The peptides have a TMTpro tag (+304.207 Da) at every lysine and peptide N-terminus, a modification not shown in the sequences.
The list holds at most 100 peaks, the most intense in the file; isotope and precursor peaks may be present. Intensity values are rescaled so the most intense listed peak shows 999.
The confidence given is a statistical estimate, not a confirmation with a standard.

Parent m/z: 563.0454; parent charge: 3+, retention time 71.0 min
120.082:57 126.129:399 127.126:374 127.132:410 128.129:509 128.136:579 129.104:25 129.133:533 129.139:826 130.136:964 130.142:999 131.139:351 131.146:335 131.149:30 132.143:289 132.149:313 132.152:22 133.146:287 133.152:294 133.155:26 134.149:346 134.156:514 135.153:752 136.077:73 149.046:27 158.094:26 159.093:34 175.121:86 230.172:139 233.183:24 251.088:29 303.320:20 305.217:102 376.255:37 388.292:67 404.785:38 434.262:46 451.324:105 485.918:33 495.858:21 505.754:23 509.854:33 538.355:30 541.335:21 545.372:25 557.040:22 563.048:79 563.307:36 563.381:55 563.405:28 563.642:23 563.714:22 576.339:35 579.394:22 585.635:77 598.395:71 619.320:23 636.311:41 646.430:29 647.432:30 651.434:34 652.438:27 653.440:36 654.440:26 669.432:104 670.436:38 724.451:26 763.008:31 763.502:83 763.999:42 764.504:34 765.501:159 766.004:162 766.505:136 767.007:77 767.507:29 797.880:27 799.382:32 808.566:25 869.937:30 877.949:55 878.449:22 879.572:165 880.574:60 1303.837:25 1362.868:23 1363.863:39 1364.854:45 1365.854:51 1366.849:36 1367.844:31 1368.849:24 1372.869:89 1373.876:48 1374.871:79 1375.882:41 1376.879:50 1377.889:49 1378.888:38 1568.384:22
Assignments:
451.32 → y1 +K
598.40 → y2 +F
669.43 → y3 +A
879.57 → y5 +PI
376.26 → b1 +A
808.57 → b2 +K
404.79 → b2(2+)
509.85 → b4(2+) +PI
545.37 → b5(2+) +A
764.50 → y4-H2O
557.04 → p-H2O(3+)
563.05 → p(3+)
120.08 → imm. F
305.22 → intact tag
126.13 → tag reporter
127.13 → tag reporter
127.13 → tag reporter
128.13 → tag reporter
128.14 → tag reporter
129.13 → tag reporter
129.14 → tag reporter
130.14 → tag reporter
130.14 → tag reporter
131.14 → tag reporter
131.15 → tag reporter
131.15 → tag reporter
132.14 → tag reporter
132.15 → tag reporter
132.15 → tag reporter
133.15 → tag reporter
133.15 → tag reporter
133.16 → tag reporter
134.15 → tag reporter
134.16 → tag reporter
135.15 → tag reporter
563.38 → p(3+) M+1
563.71 → p(3+) M+2
670.44 → y3 M+1
880.57 → y5 M+1
Peptide: AKPIAFK (confident, 99%)
Formula: C62[13C]21H138N12[15N]6O17 | Calculated mass: 1686.1014 Da | Precursor mass error: +7.7 ppm | Matched intensity: 79% | Bond coverage: 5 of 6 | From protein: Interferon gamma inducible protein 47 (Ifi47, Q99M59) | Location: 200-206 | Species: Mus musculus | Neutral mass: 1686.114 Da | Residues the ladder does not order: P3-I4

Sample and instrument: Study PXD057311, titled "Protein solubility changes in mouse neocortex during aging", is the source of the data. Species: Mus musculus. Sample details: run type: fraction series; material: neocortex; fraction: basic pH fraction 42. Peptides were generated by digestion with trypsin. Setup: Orbitrap Exploris 480, HCD.